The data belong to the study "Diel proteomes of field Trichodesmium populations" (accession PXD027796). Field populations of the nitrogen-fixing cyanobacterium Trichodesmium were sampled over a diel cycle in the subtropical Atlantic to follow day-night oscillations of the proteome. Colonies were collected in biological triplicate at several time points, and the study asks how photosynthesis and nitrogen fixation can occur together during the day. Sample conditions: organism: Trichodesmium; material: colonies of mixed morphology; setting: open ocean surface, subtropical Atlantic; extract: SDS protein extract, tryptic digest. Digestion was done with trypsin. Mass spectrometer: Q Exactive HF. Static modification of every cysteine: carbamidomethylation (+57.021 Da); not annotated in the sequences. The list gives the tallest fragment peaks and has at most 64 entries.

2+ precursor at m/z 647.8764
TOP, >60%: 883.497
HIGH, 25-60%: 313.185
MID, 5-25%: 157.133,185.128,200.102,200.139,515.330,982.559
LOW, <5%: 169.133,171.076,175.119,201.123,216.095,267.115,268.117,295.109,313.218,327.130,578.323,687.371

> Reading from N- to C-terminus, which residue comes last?
Arginine, symbol R.

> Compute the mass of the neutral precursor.
That works out to 1293.738 Da: (m/z − 1.00728) × 2.

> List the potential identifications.
IAQVPVGDALVGR (almost certain, 99%)

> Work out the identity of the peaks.
175.119 y1
515.330 y5
687.371 y7
883.497 y9
982.559 y10
185.128 b2
313.185 b3
157.133 a2
200.102 internal AQ

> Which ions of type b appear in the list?
b2 and b3.

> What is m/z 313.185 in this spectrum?
m/z 313.185 represents b3, namely the first 3 residues (IAQ), charge 1+.

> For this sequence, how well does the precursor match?
That is an error of -1.7 ppm, since the calculated m/z is 647.8775.